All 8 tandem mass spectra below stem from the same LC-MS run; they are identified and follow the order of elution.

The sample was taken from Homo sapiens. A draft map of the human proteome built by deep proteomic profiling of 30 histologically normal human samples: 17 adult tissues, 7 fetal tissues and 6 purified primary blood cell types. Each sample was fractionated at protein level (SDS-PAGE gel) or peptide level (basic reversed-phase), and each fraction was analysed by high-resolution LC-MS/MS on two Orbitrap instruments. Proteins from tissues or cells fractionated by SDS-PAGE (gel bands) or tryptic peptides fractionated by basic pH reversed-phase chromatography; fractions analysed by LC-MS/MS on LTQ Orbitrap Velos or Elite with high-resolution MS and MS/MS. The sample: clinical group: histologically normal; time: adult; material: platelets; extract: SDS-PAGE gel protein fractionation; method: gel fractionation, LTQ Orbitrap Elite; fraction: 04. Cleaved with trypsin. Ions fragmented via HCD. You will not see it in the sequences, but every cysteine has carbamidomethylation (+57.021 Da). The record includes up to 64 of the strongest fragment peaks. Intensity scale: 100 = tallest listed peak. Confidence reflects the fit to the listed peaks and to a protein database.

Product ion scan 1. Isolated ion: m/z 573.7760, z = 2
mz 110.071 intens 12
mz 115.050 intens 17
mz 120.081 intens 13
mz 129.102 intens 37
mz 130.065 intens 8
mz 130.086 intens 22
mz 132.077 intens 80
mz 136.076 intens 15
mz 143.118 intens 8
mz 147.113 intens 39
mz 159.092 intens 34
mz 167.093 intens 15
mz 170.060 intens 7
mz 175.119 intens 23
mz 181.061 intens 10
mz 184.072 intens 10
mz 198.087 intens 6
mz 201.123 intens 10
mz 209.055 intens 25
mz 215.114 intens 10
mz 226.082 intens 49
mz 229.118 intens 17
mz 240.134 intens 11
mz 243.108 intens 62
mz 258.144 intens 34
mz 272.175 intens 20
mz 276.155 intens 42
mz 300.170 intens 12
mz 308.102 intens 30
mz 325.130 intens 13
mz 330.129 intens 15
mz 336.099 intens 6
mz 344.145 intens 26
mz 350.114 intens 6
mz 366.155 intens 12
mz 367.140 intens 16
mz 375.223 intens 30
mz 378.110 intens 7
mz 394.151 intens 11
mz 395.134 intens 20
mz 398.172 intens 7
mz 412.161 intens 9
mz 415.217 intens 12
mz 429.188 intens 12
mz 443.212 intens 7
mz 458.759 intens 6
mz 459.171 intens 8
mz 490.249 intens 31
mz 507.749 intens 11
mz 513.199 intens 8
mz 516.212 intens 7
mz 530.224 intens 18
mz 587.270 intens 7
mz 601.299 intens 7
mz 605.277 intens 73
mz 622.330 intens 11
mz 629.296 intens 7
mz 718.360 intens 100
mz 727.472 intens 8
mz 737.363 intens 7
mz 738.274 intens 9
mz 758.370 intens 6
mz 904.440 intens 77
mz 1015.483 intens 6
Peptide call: NQWIDN(+0.98)VEK, 99%
Mass error: +1.9 ppm | Neutral mass: 1145.537 Da
Peak labels: y1-18 at 129.102, y1-17 at 130.086, y1 at 147.113, W immonium at 159.092, internal ID-28 at 201.123, a2 at 215.114, b2-17 at 226.082, internal ID at 229.118, b2 at 243.108, y2-18 at 258.144, internal WI-28 at 272.175, y2 at 276.155, internal WI at 300.170, internal DN(+0.98)V at 330.129, internal IDN(+0.98) at 344.145, y3 at 375.223, b3-17 at 412.161, b3 at 429.188, internal IDN(+0.98)V at 443.212, internal DN(+0.98)VE at 459.171, y4 at 490.249, y8-18^2 at 507.749, internal WIDN(+0.98) at 530.224, y5-18 at 587.270, y5 at 605.277, y6 at 718.360, y7 at 904.440

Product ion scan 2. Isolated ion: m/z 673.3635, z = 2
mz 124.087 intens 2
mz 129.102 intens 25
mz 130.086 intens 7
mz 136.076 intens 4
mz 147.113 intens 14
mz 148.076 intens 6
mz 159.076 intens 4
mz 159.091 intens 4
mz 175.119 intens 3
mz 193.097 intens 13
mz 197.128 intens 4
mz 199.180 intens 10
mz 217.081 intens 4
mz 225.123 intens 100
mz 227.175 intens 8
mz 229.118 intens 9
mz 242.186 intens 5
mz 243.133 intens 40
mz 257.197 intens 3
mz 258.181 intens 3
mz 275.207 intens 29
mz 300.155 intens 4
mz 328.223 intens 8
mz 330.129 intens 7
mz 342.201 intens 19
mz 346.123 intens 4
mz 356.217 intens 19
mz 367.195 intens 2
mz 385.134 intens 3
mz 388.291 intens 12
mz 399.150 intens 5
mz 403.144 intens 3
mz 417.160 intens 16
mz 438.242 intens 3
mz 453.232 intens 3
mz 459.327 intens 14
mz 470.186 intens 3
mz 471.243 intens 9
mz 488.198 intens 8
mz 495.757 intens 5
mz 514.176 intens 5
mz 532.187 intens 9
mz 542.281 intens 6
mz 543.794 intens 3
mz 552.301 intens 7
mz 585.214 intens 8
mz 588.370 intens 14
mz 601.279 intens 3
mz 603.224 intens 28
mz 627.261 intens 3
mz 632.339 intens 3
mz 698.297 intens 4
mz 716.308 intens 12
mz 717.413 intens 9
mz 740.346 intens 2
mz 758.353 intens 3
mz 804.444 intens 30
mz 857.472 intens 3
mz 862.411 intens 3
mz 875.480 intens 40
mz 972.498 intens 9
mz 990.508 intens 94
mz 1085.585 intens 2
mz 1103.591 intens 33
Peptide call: (+42.01)-SLLDASEEAIKK, 99%
Mass error: -0.9 ppm | Neutral mass: 1344.712 Da
Peak labels: y1-18 at 129.102, y1-17 at 130.086, y1 at 147.113, internal AS at 159.076, internal LL-28 at 199.180, internal SE at 217.081, b2-18 at 225.123, internal LL at 227.175, internal LD at 229.118, internal IK at 242.186, b2 at 243.133, y2-18 at 257.197, y2-17 at 258.181, y2 at 275.207, internal LDA at 300.155, a3 at 328.223, internal EEA at 330.129, internal LLD at 342.201, internal SEE at 346.123, b3 at 356.217, y3 at 388.291, internal DASE at 403.144, internal ASEE at 417.160, y8^2 at 438.242, b4-18 at 453.232, y4 at 459.327, b4 at 471.243, y9^2 at 495.757, b5 at 542.281, y10^2 at 552.301, y5 at 588.370, y6 at 717.413, b7-18 at 740.346, b7 at 758.353, y7 at 804.444, y8-18 at 857.472, y8 at 875.480, y9-18 at 972.498, y9 at 990.508, y10-18 at 1085.585, y10 at 1103.591

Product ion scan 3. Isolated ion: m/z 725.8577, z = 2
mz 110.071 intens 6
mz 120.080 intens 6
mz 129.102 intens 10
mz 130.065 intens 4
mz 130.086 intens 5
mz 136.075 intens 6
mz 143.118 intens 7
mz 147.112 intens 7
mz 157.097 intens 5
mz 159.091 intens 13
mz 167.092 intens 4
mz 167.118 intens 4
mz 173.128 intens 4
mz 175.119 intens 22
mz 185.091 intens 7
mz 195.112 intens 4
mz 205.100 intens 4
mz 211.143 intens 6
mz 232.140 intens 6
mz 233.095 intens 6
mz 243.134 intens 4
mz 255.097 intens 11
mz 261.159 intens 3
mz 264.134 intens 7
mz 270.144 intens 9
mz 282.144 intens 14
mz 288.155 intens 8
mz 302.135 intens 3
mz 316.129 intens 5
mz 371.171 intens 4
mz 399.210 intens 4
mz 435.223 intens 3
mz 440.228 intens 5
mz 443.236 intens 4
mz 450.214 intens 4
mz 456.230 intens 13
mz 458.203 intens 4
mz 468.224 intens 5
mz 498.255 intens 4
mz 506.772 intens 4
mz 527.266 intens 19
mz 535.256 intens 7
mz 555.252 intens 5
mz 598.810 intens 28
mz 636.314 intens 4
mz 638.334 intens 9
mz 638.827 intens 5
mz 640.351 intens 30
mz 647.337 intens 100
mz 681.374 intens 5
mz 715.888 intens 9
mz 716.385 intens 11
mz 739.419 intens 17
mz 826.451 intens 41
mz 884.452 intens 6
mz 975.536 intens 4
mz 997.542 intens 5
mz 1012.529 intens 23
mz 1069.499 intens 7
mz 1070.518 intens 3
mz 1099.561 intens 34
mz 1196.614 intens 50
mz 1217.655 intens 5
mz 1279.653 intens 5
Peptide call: (+42.01)-DPPSWSVLAGHSR, 99%
Mass error: +0.5 ppm | Neutral mass: 1449.701 Da
Peak labels: H immonium at 110.071, internal PS-28 at 157.097, W immonium at 159.091, internal PP-28 at 167.118, y1 at 175.119, internal PS at 185.091, internal PP at 195.112, b2 at 255.097, internal PPS-18 at 264.134, internal PPS at 282.144, internal PSW at 371.171, y3 at 399.210, y4 at 456.230, internal PSWS at 458.203, internal PPSW at 468.224, y9-17^2 at 498.255, y9^2 at 506.772, y5 at 527.266, internal PPSWS at 555.252, y11^2 at 598.810, y12-18^2 at 638.334, y12-17^2 at 638.827, y6 at 640.351, y12^2 at 647.337, y7 at 739.419, y8 at 826.451, y9 at 1012.529, y10 at 1099.561, y11 at 1196.614

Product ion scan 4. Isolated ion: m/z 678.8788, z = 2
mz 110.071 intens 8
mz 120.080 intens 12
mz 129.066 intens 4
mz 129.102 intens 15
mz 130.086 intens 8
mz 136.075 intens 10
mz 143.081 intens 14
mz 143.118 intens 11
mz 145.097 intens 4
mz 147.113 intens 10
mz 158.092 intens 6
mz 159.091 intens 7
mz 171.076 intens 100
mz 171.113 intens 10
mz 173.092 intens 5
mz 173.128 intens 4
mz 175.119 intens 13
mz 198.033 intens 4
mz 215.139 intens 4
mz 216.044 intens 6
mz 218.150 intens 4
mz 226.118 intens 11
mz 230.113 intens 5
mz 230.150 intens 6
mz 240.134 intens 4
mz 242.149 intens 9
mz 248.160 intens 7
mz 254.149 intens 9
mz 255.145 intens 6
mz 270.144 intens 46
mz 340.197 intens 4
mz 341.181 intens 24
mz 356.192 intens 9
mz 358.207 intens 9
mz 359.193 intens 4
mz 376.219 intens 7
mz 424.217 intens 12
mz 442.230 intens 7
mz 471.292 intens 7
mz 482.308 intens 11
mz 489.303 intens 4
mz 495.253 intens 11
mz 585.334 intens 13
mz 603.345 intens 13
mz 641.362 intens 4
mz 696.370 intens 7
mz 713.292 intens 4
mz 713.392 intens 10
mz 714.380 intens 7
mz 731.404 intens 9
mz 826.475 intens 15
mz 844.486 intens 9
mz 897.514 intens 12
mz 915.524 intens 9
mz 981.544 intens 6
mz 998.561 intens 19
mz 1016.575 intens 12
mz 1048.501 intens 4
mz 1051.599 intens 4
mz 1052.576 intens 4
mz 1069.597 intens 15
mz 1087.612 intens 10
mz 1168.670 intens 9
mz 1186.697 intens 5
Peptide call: (+42.01)-QVATALQNLQTK, 99%
Mass error: +1.6 ppm | Neutral mass: 1355.743 Da
Peak labels: y1-18 at 129.102, y1-17 at 130.086, a1 at 143.081, internal VA-28 at 143.118, internal AT-28 at 145.097, y1 at 147.113, b1 at 171.076, internal VA at 171.113, internal AT at 173.092, internal QT at 230.113, y2-18 at 230.150, a2 at 242.149, y2 at 248.160, b2 at 270.144, b3 at 341.181, internal LQN at 356.192, y3-18 at 358.207, y3-17 at 359.193, y3 at 376.219, b4-18 at 424.217, b4 at 442.230, y4-18 at 471.292, y4 at 489.303, b5-18 at 495.253, y5-18 at 585.334, y5 at 603.345, y6-18 at 713.392, y6-17 at 714.380, y6 at 731.404, y7-18 at 826.475, y7 at 844.486, y8-18 at 897.514, y8 at 915.524, b9 at 981.544, y9-18 at 998.561, y9 at 1016.575, y10-18 at 1069.597, y10 at 1087.612, y11-18 at 1168.670

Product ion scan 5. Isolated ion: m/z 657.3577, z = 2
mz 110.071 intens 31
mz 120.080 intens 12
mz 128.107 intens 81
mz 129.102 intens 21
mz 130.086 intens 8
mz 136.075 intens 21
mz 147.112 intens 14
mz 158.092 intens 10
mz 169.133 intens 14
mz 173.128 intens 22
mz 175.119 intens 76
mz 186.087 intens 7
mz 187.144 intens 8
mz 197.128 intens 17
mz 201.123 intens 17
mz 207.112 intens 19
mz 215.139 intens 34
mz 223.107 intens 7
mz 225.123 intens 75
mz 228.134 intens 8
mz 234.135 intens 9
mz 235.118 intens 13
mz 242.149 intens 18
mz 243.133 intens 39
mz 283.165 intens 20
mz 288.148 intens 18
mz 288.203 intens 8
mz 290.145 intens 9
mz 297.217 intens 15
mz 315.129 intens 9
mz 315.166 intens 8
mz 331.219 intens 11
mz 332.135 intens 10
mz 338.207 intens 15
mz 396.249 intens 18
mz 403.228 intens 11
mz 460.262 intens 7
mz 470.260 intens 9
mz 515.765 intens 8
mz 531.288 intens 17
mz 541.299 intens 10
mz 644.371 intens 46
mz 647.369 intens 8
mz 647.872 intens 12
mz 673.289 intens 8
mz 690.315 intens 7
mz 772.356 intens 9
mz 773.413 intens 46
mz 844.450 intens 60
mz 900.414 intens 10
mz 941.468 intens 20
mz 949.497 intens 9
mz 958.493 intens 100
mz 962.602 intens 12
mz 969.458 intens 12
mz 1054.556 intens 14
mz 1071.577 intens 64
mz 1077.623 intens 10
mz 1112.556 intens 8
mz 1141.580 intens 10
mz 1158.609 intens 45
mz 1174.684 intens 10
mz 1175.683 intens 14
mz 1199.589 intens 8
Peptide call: (+42.01)-LSLNAELQLDR, 99%
Mass error: +1.6 ppm | Neutral mass: 1312.701 Da
Peak labels: a1 at 128.107, y1-17 at 158.092, internal SL-28 at 173.128, y1 at 175.119, internal NA at 186.087, internal SL at 201.123, a2 at 215.139, b2-18 at 225.123, internal LN at 228.134, internal LQ at 242.149, b2 at 243.133, y2 at 290.145, internal NAE at 315.129, internal SLN at 315.166, b3-18 at 338.207, y3 at 403.228, b4 at 470.260, y4 at 531.288, b5 at 541.299, y5 at 644.371, y6 at 773.413, y7 at 844.450, y8-17 at 941.468, y8 at 958.493, y9-17 at 1054.556, y9 at 1071.577, y10-17 at 1141.580, y10 at 1158.609

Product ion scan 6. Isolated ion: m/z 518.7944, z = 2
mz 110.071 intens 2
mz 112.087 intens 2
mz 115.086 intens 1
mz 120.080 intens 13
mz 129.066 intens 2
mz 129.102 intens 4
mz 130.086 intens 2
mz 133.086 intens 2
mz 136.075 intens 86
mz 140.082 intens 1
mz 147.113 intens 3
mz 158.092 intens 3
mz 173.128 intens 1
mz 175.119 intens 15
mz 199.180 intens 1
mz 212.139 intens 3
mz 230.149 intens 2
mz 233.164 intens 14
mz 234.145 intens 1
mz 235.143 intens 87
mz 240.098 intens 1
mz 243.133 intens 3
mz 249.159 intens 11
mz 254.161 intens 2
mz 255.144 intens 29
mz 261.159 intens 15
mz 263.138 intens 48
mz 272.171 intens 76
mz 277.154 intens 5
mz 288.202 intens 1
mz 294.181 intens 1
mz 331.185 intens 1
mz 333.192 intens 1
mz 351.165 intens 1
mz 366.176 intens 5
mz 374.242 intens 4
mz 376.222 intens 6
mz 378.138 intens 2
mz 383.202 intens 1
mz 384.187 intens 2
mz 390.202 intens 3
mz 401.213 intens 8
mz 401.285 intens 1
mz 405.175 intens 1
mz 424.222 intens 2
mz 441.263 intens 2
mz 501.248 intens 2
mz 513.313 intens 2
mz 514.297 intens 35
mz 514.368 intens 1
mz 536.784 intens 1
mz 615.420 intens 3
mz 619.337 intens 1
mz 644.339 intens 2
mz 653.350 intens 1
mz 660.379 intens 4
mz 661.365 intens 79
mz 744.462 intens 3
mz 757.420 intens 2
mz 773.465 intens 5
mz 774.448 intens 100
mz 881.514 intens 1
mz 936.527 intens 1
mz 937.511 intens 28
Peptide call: VYLFLQ(+0.98)PR, 99%
Mass error: -1.0 ppm | Neutral mass: 1035.574 Da
Peak labels: R-17 immonium at 112.087, F immonium at 120.080, Y immonium at 136.075, y1-17 at 158.092, y1 at 175.119, internal LF-28 at 233.164, a2 at 235.143, internal LQ(+0.98) at 243.133, internal YL-28 at 249.159, y2-18 at 254.161, y2-17 at 255.144, internal LF at 261.159, b2 at 263.138, y2 at 272.171, internal YL at 277.154, y5^2 at 331.185, internal LFL at 374.242, b3 at 376.222, y3-18 at 383.202, y3-17 at 384.187, internal FLQ(+0.98) at 390.202, y3 at 401.213, internal YLF at 424.222, y4 at 514.297, y5-17 at 644.339, y5 at 661.365, y6-17 at 757.420, y6 at 774.448, y7 at 937.511

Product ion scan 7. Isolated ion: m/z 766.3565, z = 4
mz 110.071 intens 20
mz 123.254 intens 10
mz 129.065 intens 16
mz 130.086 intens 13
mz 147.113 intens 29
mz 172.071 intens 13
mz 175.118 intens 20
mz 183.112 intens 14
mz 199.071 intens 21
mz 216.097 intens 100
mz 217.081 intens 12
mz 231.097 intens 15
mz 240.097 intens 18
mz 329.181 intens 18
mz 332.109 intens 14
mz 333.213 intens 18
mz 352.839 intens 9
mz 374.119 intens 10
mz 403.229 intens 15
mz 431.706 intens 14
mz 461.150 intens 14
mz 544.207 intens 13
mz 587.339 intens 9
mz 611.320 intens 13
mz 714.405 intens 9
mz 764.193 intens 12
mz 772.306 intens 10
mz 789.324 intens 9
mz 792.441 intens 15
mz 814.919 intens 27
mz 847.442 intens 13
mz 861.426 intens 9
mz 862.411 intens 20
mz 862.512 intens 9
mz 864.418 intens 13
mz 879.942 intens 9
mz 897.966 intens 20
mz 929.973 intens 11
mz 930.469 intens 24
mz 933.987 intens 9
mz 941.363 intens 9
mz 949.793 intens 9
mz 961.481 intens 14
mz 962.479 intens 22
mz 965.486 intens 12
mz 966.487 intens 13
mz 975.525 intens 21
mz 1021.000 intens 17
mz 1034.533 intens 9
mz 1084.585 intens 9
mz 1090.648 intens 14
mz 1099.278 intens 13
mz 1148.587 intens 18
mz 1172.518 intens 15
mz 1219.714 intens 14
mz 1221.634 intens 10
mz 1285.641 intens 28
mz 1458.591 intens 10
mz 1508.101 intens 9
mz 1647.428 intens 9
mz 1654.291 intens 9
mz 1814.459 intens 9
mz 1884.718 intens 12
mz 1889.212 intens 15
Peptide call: TNISDEESEQATEMLVHNAQNLM(+15.99)QSVK, 90%
Mass error: +0.0 ppm | Neutral mass: 3061.397 Da
Peak labels: H immonium at 110.071, y1-17 at 130.086, y1 at 147.113, b2-17 at 199.071, b2 at 216.097, b3 at 329.181, internal SDE at 332.109, y3 at 333.213, internal DEE at 374.119, internal SDEE at 461.150, b7-17 at 772.306, b7 at 789.324, y14^2 at 814.919, y16-64^2 at 897.966, y16^2 at 929.973, y16^2 M+1 at 930.469, y25^3 at 949.793, y17^2 at 965.486, y18-17^2 at 1021.000, y9 at 1034.533, y10-64 at 1084.585, y10 at 1148.587, y11-64 at 1221.634, y11 at 1285.641

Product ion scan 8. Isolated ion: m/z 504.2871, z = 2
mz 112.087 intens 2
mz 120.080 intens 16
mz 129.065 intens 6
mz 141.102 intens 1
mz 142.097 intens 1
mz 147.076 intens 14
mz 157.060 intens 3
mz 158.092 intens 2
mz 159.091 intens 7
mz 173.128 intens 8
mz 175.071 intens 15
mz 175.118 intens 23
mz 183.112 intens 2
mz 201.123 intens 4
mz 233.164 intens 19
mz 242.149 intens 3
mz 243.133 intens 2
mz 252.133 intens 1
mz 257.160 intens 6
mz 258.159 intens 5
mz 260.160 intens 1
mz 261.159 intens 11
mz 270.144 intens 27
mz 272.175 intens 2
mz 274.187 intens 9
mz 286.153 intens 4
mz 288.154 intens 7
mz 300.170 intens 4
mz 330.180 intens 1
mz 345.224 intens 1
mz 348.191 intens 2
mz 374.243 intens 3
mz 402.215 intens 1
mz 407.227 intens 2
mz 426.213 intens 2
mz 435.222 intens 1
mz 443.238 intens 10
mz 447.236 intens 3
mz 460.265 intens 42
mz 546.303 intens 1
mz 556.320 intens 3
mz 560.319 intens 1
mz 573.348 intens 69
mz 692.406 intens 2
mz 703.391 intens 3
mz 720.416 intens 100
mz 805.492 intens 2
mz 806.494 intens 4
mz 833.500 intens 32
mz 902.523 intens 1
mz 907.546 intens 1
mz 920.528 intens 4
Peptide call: SSLFLWVR, 99%
Mass error: -0.4 ppm | Neutral mass: 1006.560 Da
Peak labels: R-17 immonium at 112.087, F immonium at 120.080, a2 at 147.076, b2-18 at 157.060, y1-17 at 158.092, W immonium at 159.091, internal SL-28 at 173.128, b2 at 175.071, y1 at 175.118, internal SL-18 at 183.112, internal SL at 201.123, internal LF-28 at 233.164, y2-17 at 257.160, internal WV-28 at 258.159, a3 at 260.160, internal LF at 261.159, b3-18 at 270.144, internal LW-28 at 272.175, y2 at 274.187, internal WV at 286.153, b3 at 288.154, internal LW at 300.170, internal SLF-18 at 330.180, internal SLF at 348.191, internal LFL at 374.243, a4 at 407.227, b4 at 435.222, y3-17 at 443.238, internal FLW at 447.236, y3 at 460.265, internal FLWV at 546.303, y4-17 at 556.320, internal LFLW at 560.319, y4 at 573.348, y5-17 at 703.391, y5 at 720.416, y6 at 833.500, y7-18 at 902.523, y7 at 920.528